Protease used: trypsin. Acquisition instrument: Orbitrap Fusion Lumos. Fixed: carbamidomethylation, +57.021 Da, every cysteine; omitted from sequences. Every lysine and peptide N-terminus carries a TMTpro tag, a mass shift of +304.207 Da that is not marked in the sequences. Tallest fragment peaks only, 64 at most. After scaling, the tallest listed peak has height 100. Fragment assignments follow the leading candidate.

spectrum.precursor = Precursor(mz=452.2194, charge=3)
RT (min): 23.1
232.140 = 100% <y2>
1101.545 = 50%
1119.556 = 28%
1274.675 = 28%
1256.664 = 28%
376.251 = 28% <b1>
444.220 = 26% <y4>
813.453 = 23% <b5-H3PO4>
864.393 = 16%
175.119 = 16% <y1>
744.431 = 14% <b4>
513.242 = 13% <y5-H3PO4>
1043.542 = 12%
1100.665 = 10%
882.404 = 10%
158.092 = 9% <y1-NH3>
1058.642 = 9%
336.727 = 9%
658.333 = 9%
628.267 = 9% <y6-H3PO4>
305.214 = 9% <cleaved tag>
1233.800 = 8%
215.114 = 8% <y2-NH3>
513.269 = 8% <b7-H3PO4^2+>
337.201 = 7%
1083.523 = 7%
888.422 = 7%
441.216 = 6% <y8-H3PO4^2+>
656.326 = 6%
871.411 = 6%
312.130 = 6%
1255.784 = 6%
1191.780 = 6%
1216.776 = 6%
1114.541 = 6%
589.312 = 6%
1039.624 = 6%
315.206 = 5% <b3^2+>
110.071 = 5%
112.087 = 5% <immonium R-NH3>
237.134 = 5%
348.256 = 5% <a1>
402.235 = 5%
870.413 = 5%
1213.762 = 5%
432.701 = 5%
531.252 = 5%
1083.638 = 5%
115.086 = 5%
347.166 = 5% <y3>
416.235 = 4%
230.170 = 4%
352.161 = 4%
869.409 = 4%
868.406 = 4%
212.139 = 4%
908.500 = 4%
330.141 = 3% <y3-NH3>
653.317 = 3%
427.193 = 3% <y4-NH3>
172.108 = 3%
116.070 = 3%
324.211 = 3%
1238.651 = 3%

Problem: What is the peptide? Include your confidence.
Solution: APRDS(ph)PDGR
Chance of being right: 99%

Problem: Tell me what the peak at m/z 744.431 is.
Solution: Identity of m/z 744.431: b4 - the first 4 residues (APRD), charge 1+.